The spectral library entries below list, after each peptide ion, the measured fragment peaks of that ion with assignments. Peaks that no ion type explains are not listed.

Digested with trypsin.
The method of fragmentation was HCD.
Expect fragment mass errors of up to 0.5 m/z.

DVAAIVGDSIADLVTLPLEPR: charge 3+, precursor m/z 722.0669
272.25 (100) = y(2)
286.22 (79) = b(3)
611.39 (76) = y(5)
215.11 (67) = b(2)
825.62 (59) = y(7)
470.27 (49) = b(5)
187.11 (44) = a(2)
924.63 (35) = y(8)
724.43 (31) = y(6)
339.32 (29) = b(4)-H2O
826.64 (29) = y(7) iso1
611.87 (29) = b(13)-H2O++
Assignment confidence: very high

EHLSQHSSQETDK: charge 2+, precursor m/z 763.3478
267.11 (100) = b(2)
249.10 (46) = b(2)-H2O
380.29 (38) = b(3)
147.07 (32) = y(1)
129.15 (24) = y(1)-H2O
363.17 (23) = y(3)
707.44 (23) = y(6)
262.12 (19) = y(2)
362.17 (18) = b(3)-H2O
794.34 (17) = y(7)
439.23 (16) = a(4)
801.46 (16) = b(7)-H2O
Assignment confidence: very high